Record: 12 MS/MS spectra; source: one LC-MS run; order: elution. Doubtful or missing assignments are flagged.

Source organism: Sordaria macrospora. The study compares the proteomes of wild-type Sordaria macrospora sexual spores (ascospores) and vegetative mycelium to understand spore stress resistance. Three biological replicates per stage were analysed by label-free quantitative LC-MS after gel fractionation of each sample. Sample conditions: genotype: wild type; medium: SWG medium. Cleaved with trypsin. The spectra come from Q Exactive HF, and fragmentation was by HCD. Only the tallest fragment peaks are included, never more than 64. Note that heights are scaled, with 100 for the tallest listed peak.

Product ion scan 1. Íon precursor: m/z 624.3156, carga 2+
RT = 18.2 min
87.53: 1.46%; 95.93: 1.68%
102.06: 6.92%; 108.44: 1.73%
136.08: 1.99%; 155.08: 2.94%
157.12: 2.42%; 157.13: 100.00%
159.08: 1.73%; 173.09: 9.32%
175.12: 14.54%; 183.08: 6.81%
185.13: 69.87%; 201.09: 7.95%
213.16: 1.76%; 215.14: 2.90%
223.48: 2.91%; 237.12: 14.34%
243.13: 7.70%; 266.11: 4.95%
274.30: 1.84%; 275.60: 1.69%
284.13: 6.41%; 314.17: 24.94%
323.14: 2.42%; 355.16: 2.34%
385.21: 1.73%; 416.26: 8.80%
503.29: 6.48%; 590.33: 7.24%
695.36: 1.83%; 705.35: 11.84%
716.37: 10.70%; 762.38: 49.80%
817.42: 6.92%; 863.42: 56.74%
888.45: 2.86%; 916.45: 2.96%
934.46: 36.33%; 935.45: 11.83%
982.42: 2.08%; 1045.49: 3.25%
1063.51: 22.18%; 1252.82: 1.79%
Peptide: ALEATGS[Formyl]SSGAIR
Posterior probability: 0.90
Calculated monoisotopic mass: 1246.6153 Da
Precursor error: +1.0 ppm
Protein: Peptidyl-prolyl cis-trans isomerase (SMACR_01404, A0A8S8ZUD7)
Protein's organism: Sordaria macrospora
Neutral mass: 1246.617 Da
Peak annotations: 102.06: imm. E | 155.08: int AT-H2O | 157.13: a2 | 159.08: int TG | 173.09: int AT | 175.12: y1 | 183.08: int EA-H2O | 185.13: b2 | 201.09: int EA | 215.14: int LE-CO | 243.13: int LE | 314.17: b3 | 385.21: b4 | 416.26: y4 | 503.29: y5 | 590.33: y6 | 705.35: y7 | 762.38: y8 | 863.42: y9 | 916.45: y10-H2O | 934.46: y10 | 1045.49: y11-H2O | 1063.51: y11

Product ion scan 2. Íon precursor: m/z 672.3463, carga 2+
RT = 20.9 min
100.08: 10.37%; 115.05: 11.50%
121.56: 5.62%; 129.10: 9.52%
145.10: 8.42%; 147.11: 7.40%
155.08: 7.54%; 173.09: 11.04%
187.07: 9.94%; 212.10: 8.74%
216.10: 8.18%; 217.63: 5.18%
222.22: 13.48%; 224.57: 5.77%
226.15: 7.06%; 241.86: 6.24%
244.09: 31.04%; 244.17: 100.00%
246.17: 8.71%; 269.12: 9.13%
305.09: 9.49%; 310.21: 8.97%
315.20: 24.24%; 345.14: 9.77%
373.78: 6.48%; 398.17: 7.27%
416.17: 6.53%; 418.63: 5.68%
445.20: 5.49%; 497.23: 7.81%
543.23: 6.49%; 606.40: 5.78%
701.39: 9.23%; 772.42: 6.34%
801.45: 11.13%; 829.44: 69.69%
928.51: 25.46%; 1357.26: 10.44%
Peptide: ATGGEVGASS[Formyl]ALAPK
Posterior probability: 0.45
Runners-up: ATGGEVGAS[Formyl]SALAPK (prob. 0.45)
Protein: 60S ribosomal protein L12 (SMACR_04007, A0A8S8ZKE5)
Protein's organism: Sordaria macrospora
Neutral mass: 1342.678 Da
Peak annotations (top candidate): 115.05: int GG | 129.10: y1-H2O | 145.10: a2 | 147.11: y1 | 155.08: b2-H2O | 173.09: b2 | 187.07: int GE | 212.10: b3-H2O | 216.10: int TGG | 226.15: y2-H2O | 244.09: int GGE | 244.17: y2 | 269.12: b4-H2O | 315.20: y3 | 345.14: int TGGE | 398.17: b5-H2O | 416.17: b5 | 497.23: b6-H2O | 701.39: y7 | 772.42: y8 | 829.44: y9 | 928.51: y10

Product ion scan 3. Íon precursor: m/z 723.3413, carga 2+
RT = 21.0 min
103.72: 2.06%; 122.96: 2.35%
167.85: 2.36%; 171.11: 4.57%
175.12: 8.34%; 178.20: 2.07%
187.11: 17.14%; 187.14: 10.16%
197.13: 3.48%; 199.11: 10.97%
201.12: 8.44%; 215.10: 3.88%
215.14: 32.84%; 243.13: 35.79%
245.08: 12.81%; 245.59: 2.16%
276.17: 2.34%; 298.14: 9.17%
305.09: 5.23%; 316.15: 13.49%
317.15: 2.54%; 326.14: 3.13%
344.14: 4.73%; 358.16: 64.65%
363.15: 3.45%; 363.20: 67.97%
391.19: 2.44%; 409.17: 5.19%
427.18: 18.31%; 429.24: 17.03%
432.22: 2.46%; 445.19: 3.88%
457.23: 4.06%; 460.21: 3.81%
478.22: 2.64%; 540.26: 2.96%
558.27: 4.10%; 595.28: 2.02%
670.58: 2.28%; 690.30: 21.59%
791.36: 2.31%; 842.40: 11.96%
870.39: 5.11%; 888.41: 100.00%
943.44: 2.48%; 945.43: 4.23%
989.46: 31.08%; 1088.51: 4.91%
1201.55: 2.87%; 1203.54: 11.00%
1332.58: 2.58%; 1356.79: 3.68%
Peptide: IEDVTPTPS[Formyl]DSTR
Posterior probability: 0.85
Calculated monoisotopic mass: 1444.6682 Da
Precursor error: -0.1 ppm
Protein: 40S ribosomal protein S14 (SMACR_02109, A0A8S8ZK84)
Protein's organism: Sordaria macrospora
Neutral mass: 1444.668 Da
Peak annotations: 171.11: int TP-CO | 175.12: y1 | 187.11: int DV-CO | 199.11: int TP | 201.12: int VT | 215.10: int DV | 215.14: a2 | 243.13: b2 | 245.08: int ED | 276.17: y2 | 298.14: int DVT-H2O | 316.15: int DVT | 326.14: int EDV-H2O | 344.14: int EDV | 358.16: b3 | 363.20: y3 | 429.24: a4 | 445.19: int EDVT | 457.23: b4 | 460.21: y4-H2O | 478.22: y4 | 540.26: b5-H2O | 558.27: b5 | 690.30: y6 | 870.39: y8-H2O | 888.41: y8 | 989.46: y9 | 1088.51: y10 | 1203.54: y11 | 1332.58: y12

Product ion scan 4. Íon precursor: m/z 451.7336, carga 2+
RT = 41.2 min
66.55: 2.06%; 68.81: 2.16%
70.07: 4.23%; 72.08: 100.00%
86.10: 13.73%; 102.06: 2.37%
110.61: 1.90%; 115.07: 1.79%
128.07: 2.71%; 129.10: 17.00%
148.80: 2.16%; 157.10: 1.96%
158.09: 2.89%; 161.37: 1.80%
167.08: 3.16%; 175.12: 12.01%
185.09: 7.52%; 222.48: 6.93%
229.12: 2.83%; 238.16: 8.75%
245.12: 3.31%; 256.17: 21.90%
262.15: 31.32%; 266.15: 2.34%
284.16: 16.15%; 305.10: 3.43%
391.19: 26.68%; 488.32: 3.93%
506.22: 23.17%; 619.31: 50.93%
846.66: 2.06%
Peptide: [Formyl]-VGVLDESR
Posterior probability: 0.90
Calculated monoisotopic mass: 901.4505 Da
Precursor error: +2.4 ppm
Protein: 40S ribosomal protein S9 (SMACR_05394, A0A8S8ZKU2)
Protein's organism: Sordaria macrospora
Neutral mass: 901.453 Da
Peak annotations: 72.08: imm. V | 86.10: imm. L/I | 102.06: imm. E | 128.07: b1 | 157.10: a2 | 158.09: y1-NH3 | 167.08: b2-H2O | 175.12: y1 | 185.09: b2 | 229.12: int LD | 245.12: y2-NH3 | 256.17: a3 | 262.15: y2 | 266.15: b3-H2O | 284.16: b3 | 391.19: y3 | 506.22: y4 | 619.31: y5

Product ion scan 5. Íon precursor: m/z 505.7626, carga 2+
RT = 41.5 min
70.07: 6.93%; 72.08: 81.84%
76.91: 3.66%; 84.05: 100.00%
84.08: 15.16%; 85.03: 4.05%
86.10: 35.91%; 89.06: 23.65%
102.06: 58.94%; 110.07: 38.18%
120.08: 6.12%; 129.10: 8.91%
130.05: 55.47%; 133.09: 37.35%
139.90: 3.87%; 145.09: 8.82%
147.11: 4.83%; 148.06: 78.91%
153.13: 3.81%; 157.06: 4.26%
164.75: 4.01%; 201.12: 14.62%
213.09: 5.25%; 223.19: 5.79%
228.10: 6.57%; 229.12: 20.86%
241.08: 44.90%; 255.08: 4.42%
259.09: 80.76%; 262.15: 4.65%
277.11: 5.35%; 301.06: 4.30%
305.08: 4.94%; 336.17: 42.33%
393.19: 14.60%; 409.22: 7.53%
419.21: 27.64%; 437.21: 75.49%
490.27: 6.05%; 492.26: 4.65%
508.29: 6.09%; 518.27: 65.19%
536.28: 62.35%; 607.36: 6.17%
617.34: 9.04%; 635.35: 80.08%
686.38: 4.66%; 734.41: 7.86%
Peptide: [Formyl]-GLHTVVVEE
Posterior probability: 0.90
Calculated monoisotopic mass: 1009.5080 Da
Precursor error: +2.6 ppm
Protein: 60S ribosomal protein L31 (SMACR_01613, A0A8S9A328)
Protein's organism: Sordaria macrospora
Neutral mass: 1009.511 Da
Peak annotations: 72.08: imm. V | 84.05: imm. E-H2O | 86.10: imm. L/I | 102.06: imm. E | 110.07: imm. H | 130.05: y1-H2O | 148.06: y1 | 201.12: int TV | 229.12: int VE | 259.09: y2-H2O | 277.11: y2 | 336.17: b3 | 419.21: b4-H2O | 437.21: b4 | 508.29: a5 | 518.27: b5-H2O | 536.28: b5 | 607.36: a6 | 617.34: b6-H2O | 635.35: b6 | 734.41: b7

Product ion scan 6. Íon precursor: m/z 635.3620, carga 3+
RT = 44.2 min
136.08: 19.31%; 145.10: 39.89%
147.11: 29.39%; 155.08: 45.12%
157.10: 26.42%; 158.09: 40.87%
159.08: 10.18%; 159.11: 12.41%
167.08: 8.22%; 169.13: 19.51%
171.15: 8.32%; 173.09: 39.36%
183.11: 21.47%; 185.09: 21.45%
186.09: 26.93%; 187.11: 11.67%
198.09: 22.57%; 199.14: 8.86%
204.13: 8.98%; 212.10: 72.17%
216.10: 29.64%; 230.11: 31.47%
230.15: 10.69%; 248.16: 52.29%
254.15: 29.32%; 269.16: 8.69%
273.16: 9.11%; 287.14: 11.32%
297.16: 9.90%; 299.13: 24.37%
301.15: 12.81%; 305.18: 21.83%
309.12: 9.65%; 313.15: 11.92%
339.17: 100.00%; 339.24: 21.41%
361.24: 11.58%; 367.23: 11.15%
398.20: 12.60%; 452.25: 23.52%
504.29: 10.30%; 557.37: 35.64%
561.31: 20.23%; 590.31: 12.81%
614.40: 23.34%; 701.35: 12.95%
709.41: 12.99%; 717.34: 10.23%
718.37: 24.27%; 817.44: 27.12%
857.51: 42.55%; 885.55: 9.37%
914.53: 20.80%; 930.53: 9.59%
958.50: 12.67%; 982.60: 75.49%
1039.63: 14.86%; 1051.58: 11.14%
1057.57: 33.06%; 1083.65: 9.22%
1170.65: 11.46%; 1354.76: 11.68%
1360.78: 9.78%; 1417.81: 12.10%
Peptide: ATGASVPVGIH[Carbamidomethyl]PSNVVITK
Posterior probability: 0.75
Neutral mass: 1903.064 Da
Peak annotations: 145.10: a2 | 147.11: y1 | 155.08: b2-H2O | 173.09: b2 | 198.09: int GAS-H2O | 212.10: b3-H2O | 216.10: int GAS | 230.11: b3 | 230.15: y2-H2O | 248.16: y2 | 254.15: int PVG | 273.16: a4 | 299.13: int PSN | 301.15: b4 | 361.24: y3 | 367.23: int PVGI | 398.20: int PSNV | 561.31: int PVGIH[Carbamidomethyl] | 709.41: y13++ | 857.51: y8 | 1051.58: y9 | 1417.81: y13

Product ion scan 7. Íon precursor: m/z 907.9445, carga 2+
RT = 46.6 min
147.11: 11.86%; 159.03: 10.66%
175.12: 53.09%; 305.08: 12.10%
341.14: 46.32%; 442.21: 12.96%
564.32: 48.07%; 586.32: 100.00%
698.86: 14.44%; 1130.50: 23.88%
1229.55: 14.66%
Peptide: [Formyl]-YIHSEETLEVPENVK
Posterior probability: 0.30
Neutral mass: 1813.874 Da
Peak annotations: 147.11: y1 | 341.14: int PEN | 442.21: b3 | 586.32: y5 | 1130.50: b9 | 1229.55: b10

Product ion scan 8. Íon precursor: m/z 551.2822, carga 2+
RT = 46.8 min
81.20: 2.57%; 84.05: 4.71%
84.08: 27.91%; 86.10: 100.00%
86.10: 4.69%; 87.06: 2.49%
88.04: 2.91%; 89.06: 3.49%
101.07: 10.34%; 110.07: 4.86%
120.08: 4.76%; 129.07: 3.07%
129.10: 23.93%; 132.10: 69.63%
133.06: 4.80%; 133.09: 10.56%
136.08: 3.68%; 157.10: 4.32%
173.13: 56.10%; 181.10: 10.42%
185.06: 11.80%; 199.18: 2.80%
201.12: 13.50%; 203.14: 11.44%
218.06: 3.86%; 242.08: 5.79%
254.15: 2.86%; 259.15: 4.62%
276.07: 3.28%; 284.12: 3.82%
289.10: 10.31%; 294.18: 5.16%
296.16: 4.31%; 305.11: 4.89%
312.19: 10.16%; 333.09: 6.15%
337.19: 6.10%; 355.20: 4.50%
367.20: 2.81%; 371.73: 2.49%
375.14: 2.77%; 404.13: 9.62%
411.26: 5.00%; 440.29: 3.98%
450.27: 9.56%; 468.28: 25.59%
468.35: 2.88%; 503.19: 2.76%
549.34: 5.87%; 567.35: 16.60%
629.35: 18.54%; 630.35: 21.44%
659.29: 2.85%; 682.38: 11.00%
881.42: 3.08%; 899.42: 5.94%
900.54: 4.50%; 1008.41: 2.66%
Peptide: [Formyl]-KPTIVDC[Carbamidomethyl]GAL
Posterior probability: 0.85
Calculated monoisotopic mass: 1100.5536 Da
Precursor error: -3.4 ppm
Protein: Peptidyl-prolyl cis-trans isomerase (SMACR_01404, A0A8S8ZUD7)
Protein's organism: Sordaria macrospora
Neutral mass: 1100.550 Da
Peak annotations: 84.08: imm. K-NH3 | 86.10: imm. L/I | 88.04: imm. D | 101.07: int GA-CO | 129.07: int GA | 129.10: a1 | 132.10: y1 | 157.10: b1 | 203.14: y2 | 218.06: int C[Carbamidomethyl]G | 254.15: b2 | 276.07: int DC[Carbamidomethyl] | 289.10: int C[Carbamidomethyl]GA | 294.18: int PTI-H2O | 312.19: int PTI | 333.09: int DC[Carbamidomethyl]G | 337.19: b3-H2O | 355.20: b3 | 404.13: int DC[Carbamidomethyl]GA | 411.26: int PTIV | 440.29: a4 | 450.27: b4-H2O | 468.28: b4 | 549.34: b5-H2O | 567.35: b5 | 682.38: b6 | 881.42: b8-H2O

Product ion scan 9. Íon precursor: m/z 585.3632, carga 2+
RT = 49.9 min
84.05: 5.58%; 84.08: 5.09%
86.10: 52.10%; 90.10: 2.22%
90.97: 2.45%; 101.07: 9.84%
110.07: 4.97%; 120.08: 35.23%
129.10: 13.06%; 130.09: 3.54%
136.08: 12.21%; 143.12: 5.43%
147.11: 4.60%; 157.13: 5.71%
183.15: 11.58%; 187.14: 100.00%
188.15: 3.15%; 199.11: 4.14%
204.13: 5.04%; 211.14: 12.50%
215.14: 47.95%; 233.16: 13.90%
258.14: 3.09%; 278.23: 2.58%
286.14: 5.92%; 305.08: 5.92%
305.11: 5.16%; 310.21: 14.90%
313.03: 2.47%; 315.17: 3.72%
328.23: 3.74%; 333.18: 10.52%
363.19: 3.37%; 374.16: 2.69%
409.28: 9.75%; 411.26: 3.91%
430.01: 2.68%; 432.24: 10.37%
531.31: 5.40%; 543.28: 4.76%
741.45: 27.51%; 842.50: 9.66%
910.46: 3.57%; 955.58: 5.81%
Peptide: TLLTPLVVE[Carbamidomethyl]K
Posterior probability: 0.75
Neutral mass: 1168.712 Da
Peak annotations: 84.08: imm. K-NH3 | 86.10: imm. L/I | 129.10: y1-H2O | 130.09: y1-NH3 | 147.11: y1 | 183.15: int PL-CO | 187.14: a2 | 199.11: int TP | 211.14: int PL | 215.14: b2 | 258.14: int VE[Carbamidomethyl]-CO | 286.14: int VE[Carbamidomethyl] | 310.21: b3-H2O | 315.17: y2-H2O | 328.23: b3 | 333.18: y2 | 409.28: int PLVV | 411.26: b4-H2O | 432.24: y3 | 531.31: y4 | 741.45: y6 | 842.50: y7 | 955.58: y8

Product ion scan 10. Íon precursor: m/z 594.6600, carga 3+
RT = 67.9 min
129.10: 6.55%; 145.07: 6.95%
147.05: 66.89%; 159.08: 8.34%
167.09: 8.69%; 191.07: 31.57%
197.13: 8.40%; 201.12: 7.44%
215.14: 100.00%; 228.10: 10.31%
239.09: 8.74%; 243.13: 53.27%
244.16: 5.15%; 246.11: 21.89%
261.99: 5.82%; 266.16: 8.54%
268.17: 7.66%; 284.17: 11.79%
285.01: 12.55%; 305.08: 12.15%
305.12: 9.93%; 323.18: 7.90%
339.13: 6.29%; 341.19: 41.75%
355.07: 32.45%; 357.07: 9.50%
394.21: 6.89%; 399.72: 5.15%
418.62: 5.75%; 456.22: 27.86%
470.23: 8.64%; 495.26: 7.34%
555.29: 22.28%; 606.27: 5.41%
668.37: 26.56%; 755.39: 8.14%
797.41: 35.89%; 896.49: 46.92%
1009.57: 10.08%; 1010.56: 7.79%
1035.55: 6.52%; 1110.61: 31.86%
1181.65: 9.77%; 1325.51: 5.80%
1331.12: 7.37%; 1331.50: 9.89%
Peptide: LETGSLATIVEIVDH[Carbamidomethyl]K
Posterior probability: 0.70
Neutral mass: 1780.958 Da
Peak annotations: 129.10: y1-H2O | 159.08: int TG | 201.12: int SL | 215.14: a2 | 228.10: int TGS-H2O | 243.13: b2 | 246.11: int TGS | 323.18: y2-H2O | 341.19: y2 | 456.22: y3 | 470.23: b5-H2O | 555.29: y4 | 668.37: y5 | 755.39: b8-H2O | 797.41: y6 | 896.49: y7 | 1009.57: y8 | 1110.61: y9 | 1181.65: y10

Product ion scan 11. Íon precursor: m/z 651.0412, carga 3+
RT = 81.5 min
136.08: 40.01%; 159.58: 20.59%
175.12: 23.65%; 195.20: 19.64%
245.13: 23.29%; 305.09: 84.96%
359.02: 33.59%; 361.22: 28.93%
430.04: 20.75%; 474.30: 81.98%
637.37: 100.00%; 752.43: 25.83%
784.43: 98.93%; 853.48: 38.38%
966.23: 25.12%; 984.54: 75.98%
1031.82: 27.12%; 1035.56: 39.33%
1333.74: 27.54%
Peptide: VPVQTLNTLSLFYLVSR as its M+1 isotope
Posterior probability: 0.98
Calculated monoisotopic mass: 1949.0986 Da
Protein: Uncharacterized protein (SMACR_01891, A0A8S8ZX38)
Protein's organism: Sordaria macrospora
Neutral mass: 1950.102 Da (M+1 peak)
Peak annotations: 136.08: imm. Y | 175.12: y1 | 245.13: y2-NH3 | 361.22: y3 | 474.30: y4 | 637.37: y5 | 752.43: b7 | 784.43: y6 | 853.48: b8 | 984.54: y8 | 1035.56: b10-H2O

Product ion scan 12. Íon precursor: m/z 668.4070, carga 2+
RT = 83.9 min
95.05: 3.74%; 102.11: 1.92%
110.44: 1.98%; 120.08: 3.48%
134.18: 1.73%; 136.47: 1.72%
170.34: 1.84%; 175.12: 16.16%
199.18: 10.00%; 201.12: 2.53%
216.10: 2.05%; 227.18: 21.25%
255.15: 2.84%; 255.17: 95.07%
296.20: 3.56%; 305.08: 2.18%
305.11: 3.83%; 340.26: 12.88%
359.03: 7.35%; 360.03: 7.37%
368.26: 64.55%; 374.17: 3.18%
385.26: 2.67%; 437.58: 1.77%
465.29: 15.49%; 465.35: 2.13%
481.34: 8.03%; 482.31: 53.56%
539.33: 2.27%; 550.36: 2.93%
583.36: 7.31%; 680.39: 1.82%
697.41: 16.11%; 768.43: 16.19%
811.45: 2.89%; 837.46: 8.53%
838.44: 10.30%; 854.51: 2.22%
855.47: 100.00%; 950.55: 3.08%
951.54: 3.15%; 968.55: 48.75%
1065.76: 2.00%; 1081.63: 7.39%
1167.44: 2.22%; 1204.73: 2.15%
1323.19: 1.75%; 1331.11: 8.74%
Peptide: [Formyl]-LILISANTPPLR
Posterior probability: 0.85
Calculated monoisotopic mass: 1334.7922 Da
Precursor error: +5.4 ppm
Protein: Ribosomal protein eL8/eL30/eS12/Gadd45 domain-containing protein (SMACR_05515, A0A8S8ZXR1)
Protein's organism: Sordaria macrospora
Neutral mass: 1334.799 Da
Peak annotations: 175.12: y1 | 201.12: int IS | 216.10: int NT | 227.18: a2 | 255.17: b2 | 340.26: a3 | 368.26: b3 | 374.17: int SANT | 385.26: y3 | 465.29: y4-NH3 | 481.34: b4 | 482.31: y4 | 550.36: b5-H2O | 583.36: y5 | 697.41: y6 | 768.43: y7 | 838.44: y8-NH3 | 854.51: b8 | 855.47: y8 | 950.55: y9-H2O | 951.54: b9 | 968.55: y9